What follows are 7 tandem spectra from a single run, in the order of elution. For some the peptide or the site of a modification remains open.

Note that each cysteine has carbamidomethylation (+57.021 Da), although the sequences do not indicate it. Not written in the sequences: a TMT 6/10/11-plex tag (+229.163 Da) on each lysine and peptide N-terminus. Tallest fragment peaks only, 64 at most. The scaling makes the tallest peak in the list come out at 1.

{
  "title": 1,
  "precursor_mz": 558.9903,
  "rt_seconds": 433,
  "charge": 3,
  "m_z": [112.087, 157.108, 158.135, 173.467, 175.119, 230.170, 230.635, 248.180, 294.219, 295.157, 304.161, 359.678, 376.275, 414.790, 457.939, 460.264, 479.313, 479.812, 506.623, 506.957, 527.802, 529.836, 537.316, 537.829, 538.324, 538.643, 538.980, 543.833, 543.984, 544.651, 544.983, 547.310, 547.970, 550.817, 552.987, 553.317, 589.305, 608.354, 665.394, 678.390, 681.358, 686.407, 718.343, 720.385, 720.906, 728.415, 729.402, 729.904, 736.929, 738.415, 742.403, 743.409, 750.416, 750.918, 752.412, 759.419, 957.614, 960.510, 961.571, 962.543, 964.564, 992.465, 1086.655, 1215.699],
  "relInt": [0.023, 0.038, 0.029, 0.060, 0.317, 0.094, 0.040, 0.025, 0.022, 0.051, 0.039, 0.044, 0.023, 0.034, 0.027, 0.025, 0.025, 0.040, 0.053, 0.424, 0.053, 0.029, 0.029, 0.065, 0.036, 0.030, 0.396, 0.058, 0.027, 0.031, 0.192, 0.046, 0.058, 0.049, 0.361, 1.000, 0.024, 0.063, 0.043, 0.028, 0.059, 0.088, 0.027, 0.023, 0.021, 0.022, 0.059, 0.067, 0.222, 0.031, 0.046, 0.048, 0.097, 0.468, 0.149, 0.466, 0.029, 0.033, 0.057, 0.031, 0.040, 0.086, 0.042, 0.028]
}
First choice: KELEQERER
How sure: 0.70
Other contenders: KELQEERER, 0.25
These differ by one swap of neighbours.
Peak annotations (best match): p-NH3+++ 553.317 | b8++ 750.918 | p-H2O+++ 552.987 | y1 175.119 | intact tag 230.170 | b7++ 686.407 | b6++ 608.354 | b5++ 543.833 | y4++ 295.157 | b8-NH3++ 742.403 | b5 1086.655 | y3++ 230.635 | y2 304.161 | y1-H2O 157.108 | b6 1215.699 | y3 460.264 | y4 589.305 | immonium R-NH3 112.087 | b1++ 294.219

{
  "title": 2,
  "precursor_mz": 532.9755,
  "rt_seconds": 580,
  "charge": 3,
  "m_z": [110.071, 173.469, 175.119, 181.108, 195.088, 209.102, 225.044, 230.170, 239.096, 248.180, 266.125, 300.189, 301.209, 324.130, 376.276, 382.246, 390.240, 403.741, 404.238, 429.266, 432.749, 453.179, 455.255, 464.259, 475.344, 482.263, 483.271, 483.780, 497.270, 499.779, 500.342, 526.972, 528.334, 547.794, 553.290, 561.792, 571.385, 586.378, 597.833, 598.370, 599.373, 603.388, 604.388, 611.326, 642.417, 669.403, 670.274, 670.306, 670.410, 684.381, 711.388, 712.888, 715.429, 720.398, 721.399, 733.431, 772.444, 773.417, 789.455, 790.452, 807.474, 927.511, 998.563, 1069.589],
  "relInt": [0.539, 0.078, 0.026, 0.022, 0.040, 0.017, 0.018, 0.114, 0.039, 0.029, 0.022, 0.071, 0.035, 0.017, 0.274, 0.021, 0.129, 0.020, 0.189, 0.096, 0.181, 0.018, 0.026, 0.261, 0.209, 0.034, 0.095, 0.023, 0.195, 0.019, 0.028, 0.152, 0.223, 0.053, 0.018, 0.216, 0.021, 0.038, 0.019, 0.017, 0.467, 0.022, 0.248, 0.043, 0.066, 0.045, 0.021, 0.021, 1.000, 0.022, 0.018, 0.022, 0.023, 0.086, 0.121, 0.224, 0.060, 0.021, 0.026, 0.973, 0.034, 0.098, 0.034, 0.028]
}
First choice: AQVAAHGEEVK
How sure: 0.99
Mass error: +0.6 ppm
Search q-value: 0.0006
Order not shown by the fragments: none
Peak annotations: b5 670.410 | y5 790.452 | immonium H 110.071 | b4 599.373 | y1 376.276 | y6++ 464.259 | y3 604.388 | y4 733.431 | b3 528.334 | b9++ 561.792 | y2 475.344 | b8++ 497.270 | b6++ 404.238 | b7++ 432.749 | p-H2O+++ 526.972 | intact tag 230.170 | y6 927.511 | b2 429.266 | a5 642.417 | y5-H2O 772.444 | b10++ 611.326 | internal HG 195.088 | y3-H2O 586.378 | b1 301.209 | b6 807.474 | y8 1069.589 | a3 500.342 | b6-H2O 789.455 | y6-H2O++ 455.255 | internal AH-CO 181.108 | internal AHG 266.125 | y7++ 499.779 | internal HGE 324.130 | internal AH 209.102

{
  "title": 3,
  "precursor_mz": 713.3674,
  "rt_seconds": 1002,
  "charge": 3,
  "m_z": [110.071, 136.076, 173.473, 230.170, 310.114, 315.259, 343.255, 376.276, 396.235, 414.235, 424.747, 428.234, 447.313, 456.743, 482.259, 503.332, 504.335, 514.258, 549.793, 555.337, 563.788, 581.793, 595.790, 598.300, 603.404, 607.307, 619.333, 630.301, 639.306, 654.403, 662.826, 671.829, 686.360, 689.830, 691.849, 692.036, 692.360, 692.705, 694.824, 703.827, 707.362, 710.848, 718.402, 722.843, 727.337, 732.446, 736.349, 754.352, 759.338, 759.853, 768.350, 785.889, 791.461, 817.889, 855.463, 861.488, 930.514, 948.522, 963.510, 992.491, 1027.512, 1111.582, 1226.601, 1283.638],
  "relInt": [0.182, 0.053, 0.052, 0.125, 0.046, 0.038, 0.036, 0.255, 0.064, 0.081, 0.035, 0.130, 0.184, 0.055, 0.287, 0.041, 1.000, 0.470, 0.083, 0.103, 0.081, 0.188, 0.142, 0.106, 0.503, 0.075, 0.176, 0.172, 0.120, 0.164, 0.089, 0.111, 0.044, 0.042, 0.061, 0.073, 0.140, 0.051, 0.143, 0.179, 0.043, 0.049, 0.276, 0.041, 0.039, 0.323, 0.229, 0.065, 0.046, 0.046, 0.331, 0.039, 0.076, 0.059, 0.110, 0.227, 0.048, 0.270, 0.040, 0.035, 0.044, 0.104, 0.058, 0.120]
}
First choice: LM(+15.99)EVHGDYSEEVGAK
How sure: 0.99
Mass error: +1.7 ppm
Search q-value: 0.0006
Order not shown by the fragments: M2-E3
Peak annotations: y3 504.335 | y4 603.404 | b7++ 514.258 | b11++ 768.350 | y5 732.446 | b4 718.402 | y7 948.522 | y1 376.276 | y6 861.488 | y2 447.313 | immonium H 110.071 | b10++ 703.827 | b3 619.333 | b9-H2O++ 630.301 | b4-CH4SO 654.403 | b10-H2O++ 694.824 | b8++ 595.790 | b5++ 428.234 | intact tag 230.170 | b9++ 639.306 | y10 1283.638 | b5 855.463 | y8 1111.582 | b3-CH4SO 555.337 | b5-CH4SO 791.461 | p-CH4SO+++ 692.036 | b12++ 817.889 | y9 1226.601 | b6++ 456.743 | immonium Y 136.076 | y11++ 710.848 | y7-H2O 930.514 | internal HGD 310.114 | b11-H2O++ 759.338 | b7 1027.512 | p-H2O+++ 707.362 | b7-CH4SO 963.510 | a1 315.259 | b1 343.255

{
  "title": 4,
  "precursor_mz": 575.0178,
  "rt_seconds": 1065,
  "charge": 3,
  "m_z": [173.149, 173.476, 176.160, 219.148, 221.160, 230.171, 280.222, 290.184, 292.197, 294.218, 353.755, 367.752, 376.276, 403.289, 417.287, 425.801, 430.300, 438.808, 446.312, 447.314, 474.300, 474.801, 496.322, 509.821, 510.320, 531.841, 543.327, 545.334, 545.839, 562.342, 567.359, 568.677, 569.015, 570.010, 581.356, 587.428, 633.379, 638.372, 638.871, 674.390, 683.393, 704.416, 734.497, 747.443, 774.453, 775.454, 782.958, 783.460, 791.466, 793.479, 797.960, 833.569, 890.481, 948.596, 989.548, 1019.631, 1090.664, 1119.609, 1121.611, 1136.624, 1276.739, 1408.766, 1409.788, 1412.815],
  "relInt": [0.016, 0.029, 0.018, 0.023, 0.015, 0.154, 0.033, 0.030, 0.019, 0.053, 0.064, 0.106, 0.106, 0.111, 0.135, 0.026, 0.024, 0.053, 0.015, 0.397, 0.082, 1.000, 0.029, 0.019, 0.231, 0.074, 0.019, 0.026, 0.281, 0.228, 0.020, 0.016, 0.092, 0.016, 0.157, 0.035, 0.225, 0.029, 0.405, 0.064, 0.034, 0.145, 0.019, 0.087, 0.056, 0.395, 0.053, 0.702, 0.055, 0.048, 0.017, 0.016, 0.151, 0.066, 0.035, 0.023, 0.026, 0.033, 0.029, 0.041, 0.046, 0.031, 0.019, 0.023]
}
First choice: KFVDAAADAK
How sure: 0.99
Mass error: +1.8 ppm
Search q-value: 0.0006
Order not shown by the fragments: none
Peak annotations: b4++ 474.801 | b8++ 638.871 | y2 447.314 | y6 775.454 | b6++ 545.839 | b5++ 510.320 | y3 562.342 | y4 633.379 | b7++ 581.356 | intact tag 230.171 | y7 890.481 | y5 704.416 | b3++ 417.287 | y1 376.276 | b2++ 367.752 | p-H2O+++ 569.015 | b4 948.596 | b9++ 674.390 | b1++ 294.218 | b8 1276.739 | y9 1136.624 | y8 989.548 | b1 587.428 | b6 1090.664 | b5 1019.631 | b2 734.497 | b3 833.569

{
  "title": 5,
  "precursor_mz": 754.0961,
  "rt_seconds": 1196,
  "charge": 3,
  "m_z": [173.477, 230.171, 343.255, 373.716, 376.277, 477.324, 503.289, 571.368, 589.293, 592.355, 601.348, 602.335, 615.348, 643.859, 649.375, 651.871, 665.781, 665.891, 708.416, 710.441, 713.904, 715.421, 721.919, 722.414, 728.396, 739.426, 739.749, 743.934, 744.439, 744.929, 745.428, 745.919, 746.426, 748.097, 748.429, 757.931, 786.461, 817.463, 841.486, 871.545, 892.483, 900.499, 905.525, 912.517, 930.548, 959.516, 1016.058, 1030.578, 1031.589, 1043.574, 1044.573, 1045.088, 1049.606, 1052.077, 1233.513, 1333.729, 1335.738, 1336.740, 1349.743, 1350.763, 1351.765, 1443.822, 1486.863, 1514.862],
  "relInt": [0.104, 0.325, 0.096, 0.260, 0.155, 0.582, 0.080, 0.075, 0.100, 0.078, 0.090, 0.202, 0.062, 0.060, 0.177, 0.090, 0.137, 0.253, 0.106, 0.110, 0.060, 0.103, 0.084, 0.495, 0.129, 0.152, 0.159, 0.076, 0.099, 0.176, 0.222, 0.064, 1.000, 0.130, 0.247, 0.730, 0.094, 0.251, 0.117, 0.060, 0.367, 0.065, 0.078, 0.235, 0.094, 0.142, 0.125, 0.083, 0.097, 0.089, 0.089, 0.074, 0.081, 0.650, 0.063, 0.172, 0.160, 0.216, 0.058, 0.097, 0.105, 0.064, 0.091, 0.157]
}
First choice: LVERPQNYTLAPGDTK
How sure: 0.99
Mass error: +1.6 ppm
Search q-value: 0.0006
Order not shown by the fragments: V2-E3, R4-Y8
Peak annotations: y5 746.426 | b11++ 757.931 | y2 477.324 | b10++ 722.414 | b14++ 892.483 | intact tag 230.171 | y5++ 373.716 | y6 817.463 | p-H2O+++ isotope 748.429 | y4 649.375 | b11 1514.862 | y1 376.277 | y15++ 959.516 | p-H2O+++ 748.097 | b4-NH3 710.441 | y8 1031.589 | b1 343.255 | y7 930.548 | a11 1486.863 | b7-NH3 1049.606 | y3 592.355 | b3 571.368 | b10 1443.822 | b8++ 615.348 | b10-NH3++ 713.904

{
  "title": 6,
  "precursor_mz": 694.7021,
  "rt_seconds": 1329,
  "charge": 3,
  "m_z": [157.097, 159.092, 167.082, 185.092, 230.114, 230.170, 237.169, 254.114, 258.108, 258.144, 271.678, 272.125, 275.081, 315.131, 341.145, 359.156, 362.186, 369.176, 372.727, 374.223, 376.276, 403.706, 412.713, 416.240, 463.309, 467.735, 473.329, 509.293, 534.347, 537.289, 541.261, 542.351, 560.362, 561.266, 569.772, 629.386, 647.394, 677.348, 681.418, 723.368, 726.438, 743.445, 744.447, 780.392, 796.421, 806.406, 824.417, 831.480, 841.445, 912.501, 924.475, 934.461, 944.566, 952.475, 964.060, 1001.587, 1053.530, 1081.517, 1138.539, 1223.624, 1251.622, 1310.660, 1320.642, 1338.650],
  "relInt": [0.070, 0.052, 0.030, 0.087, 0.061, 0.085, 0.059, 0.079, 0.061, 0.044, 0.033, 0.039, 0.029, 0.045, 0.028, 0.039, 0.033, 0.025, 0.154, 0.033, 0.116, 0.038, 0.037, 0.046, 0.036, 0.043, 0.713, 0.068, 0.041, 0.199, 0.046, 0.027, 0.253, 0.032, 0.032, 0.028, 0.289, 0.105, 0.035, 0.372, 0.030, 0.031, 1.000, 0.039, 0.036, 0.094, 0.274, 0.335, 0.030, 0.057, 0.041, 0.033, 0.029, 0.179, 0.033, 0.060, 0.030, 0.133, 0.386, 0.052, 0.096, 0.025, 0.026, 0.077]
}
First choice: GSYWTQEGLSPSSPK
How sure: 0.99
Mass error: +0.5 ppm
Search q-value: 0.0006
Order not shown by the fragments: G1-S2
Peak annotations: y5 744.447 | y2 473.329 | b8 1138.539 | b4 723.368 | y6 831.480 | y4 647.394 | b5 824.417 | y3 560.362 | b3 537.289 | b6 952.475 | y5++ 372.727 | b7 1081.517 | y1 376.276 | b9 1251.622 | b5-H2O 806.406 | internal SP 185.092 | intact tag 230.170 | internal SPS-H2O 254.114 | b10 1338.650 | internal SP-CO 157.097 | a3 509.293 | internal TQ 230.114 | internal QE 258.108 | y8 1001.587 | y2++ 237.169 | immonium W 159.092 | a9 1223.624 | y6++ 416.240 | internal QEG 315.131 | internal GLS 258.144 | a6 924.475 | internal SPS 272.125 | internal TQE 359.156 | a5 796.421 | b6-H2O 934.461 | y3-H2O++ 271.678 | b2 374.223 | internal SP-H2O 167.082 | y5-H2O 726.438 | a7 1053.530 | y7 944.566 | internal TQE-H2O 341.145 | y4-H2O 629.386 | y3-H2O 542.351 | b10-H2O 1320.642 | a10 1310.660 | internal PSSP 369.176

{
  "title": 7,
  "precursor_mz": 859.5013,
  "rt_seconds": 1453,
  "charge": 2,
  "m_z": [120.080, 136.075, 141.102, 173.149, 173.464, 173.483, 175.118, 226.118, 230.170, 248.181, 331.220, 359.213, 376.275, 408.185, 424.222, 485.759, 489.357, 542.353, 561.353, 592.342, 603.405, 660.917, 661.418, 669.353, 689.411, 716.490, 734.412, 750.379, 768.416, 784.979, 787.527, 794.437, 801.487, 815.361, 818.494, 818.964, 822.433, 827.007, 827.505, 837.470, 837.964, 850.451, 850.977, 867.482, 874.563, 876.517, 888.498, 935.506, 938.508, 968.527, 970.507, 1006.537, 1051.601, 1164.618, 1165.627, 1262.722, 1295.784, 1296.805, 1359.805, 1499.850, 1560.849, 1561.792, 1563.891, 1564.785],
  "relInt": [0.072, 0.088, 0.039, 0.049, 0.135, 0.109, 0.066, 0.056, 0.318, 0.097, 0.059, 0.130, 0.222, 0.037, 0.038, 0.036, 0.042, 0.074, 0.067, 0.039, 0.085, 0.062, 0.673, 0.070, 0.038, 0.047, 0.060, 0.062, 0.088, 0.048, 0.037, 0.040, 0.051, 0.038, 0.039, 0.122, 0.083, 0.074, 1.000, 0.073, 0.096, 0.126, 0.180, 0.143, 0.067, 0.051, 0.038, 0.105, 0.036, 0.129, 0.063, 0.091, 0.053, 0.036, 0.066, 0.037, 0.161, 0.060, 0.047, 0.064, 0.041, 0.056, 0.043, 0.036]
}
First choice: EPM(+15.99)QLSAINIK
How sure: 0.90
Mass error: +1.8 ppm
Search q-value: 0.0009
Order not shown by the fragments: M3-L5
Peak annotations: p-CH4SO++ 827.505 | intact tag 230.170 | y1 376.275 | p-NH3++ 850.977 | b6-CH4SO 867.482 | b1 359.213 | y3 603.405 | y6 874.563 | a1 331.220 | b8-CH4SO 1051.601 | y4 716.490 | y10 1359.805 | y2 489.357 | y9 1262.722 | y5 787.527

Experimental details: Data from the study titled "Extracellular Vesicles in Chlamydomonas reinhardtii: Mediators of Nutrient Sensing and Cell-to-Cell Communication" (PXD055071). The sample was prepared from Chlamydomonas reinhardtii. The digestion used trypsin. Instrument: Orbitrap Fusion; fragmentation: HCD.